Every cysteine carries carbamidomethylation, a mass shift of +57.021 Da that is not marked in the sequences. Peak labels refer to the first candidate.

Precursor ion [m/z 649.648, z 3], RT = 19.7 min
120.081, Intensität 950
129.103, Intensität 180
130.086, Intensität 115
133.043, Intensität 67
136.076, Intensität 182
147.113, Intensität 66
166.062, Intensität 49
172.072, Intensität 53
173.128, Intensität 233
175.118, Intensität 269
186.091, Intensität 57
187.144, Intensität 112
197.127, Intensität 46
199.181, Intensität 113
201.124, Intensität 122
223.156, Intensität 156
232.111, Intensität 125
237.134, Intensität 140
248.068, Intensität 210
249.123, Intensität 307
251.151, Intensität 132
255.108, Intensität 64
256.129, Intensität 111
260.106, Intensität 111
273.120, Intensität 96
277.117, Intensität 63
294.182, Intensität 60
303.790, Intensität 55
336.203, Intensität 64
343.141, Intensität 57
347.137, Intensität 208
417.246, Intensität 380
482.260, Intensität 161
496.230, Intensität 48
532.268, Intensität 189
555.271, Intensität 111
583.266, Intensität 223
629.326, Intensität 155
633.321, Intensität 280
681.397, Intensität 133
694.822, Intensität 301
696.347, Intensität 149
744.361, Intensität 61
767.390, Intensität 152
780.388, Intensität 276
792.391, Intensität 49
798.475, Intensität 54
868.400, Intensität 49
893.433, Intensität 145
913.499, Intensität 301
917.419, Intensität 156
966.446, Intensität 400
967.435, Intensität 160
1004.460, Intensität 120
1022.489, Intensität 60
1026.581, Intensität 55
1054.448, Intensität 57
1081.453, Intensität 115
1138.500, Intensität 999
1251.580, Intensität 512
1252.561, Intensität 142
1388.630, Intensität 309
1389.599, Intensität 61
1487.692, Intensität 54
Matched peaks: 1138.50 [y10] | 120.08 [F immonium] | 1251.58 [y11] | 966.45 [y8] | 417.25 [y3] | 1388.63 [y12] | 249.12 [internal FT] | 694.82 [y12^2] | 633.32 [y5] | 780.39 [y6] | 175.12 [y1] | 173.13 [a2] | 248.07 [internal SC] | 347.14 [internal SCV] | 532.27 [y4] | 223.16 [internal HI-28] | 917.42 [y16^2] | 696.35 [b6] | 237.13 [internal VH] | 251.15 [internal HI] | 232.11 [internal CV-28] | 201.12 [b2] | 260.11 [internal CV] | 133.04 [C(cam) immonium] | 336.20 [internal VVH] | 744.36 [y13^2] | 343.14 [b3-18] | 1487.69 [y13] | 496.23 [internal CVVH]
First choice: ISCVVHIGDGEFTDIER, 0.99
Modifications: only the fixed ones | Elemental formula: C83H131N23O29S | Calculated monoisotopic mass: 1945.9204 Da | Precursor neutral mass: 1945.922 Da | Residues the ladder does not order: C3-V4, G8-D9, G10-E11, I15-E16
Apparently also in the isolation window: FEQTYFSTFK (2+, m/z 649.31): 147.11 [y1] | 277.12 [b2] | 294.18 [y2] | 482.26 [y4] | 629.33 [y5] | 792.39 [y6] | 893.43 [y7]

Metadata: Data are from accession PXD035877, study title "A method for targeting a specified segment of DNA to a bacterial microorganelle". The sample was sourced from Escherichia coli. The peptides come from proteins digested with trypsin. Fragmentation technique: HCD.